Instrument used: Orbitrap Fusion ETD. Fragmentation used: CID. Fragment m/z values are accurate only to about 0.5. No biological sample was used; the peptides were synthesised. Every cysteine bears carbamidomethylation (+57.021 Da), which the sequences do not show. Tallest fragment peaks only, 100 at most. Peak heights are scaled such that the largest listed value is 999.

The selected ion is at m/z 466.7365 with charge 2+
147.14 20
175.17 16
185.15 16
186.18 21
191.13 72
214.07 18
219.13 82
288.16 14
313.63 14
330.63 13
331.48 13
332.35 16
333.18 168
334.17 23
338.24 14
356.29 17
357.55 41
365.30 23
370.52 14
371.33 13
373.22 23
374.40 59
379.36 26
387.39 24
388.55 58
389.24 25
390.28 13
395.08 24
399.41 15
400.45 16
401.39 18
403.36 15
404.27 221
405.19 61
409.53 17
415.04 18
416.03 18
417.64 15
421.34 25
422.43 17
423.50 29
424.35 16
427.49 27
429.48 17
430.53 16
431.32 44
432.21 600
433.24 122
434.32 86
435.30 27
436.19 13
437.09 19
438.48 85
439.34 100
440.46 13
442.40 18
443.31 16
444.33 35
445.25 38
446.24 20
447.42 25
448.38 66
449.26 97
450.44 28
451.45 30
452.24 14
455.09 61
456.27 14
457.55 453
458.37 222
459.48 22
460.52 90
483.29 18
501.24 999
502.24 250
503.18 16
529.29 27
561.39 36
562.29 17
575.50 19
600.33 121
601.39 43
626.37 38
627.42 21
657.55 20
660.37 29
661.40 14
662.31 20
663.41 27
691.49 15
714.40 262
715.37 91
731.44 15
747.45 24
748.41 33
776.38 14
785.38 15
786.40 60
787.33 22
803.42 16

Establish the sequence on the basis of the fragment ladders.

The neutral mass calculated from the precursor m/z 466.7365 and charge 2+ is 931.458 Da.

y series read C-terminus first; origin at water plus a proton (19.018):
y? 404.27: +385.25 = a stretch that the mass alone does not identify
y? 501.24: +96.97 = P
y? 600.33: +99.09 = V
y? 714.40: +114.07 = N
From the last y ion up to MH+: 218.07 = a gap consistent with A + F, or A + M(+15.99), or M + S

Starting from a proton (1.007), the b series reads from the N-terminus:
b2 219.13: +218.12 = a gap consistent with A + F, or A + M(+15.99), or M + S
b3 333.18: +114.05 = N
b4 432.21: +99.03 = V
b5 529.29: +97.08 = P
b6 626.37: +97.08 = P
b7 786.40: +160.03 = C(+57.02)
Beyond the last b ion, up to the whole peptide (MH+, less water): 128.06 = K/Q

Partial sequence: [218.12 Da]NVPPC(K/Q).

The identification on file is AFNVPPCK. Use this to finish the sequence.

The gap of 218.12 is AF, calculated 218.106.
The whole peptide comes to 931.459 Da, against 931.458 measured.

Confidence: very strong, 99%
Marked peaks:
404.27	y3
501.24	y4
600.33	y5
714.40	y6
219.13	b2
333.18	b3
432.21	b4
529.29	b5
626.37	b6
786.40	b7
191.13	a2
457.55	precursor-H2O++
405.19	y3 13C
433.24	b4 13C
502.24	y4 13C
601.39	y5 13C
627.42	b6 13C
715.37	y6 13C
787.33	b7 13C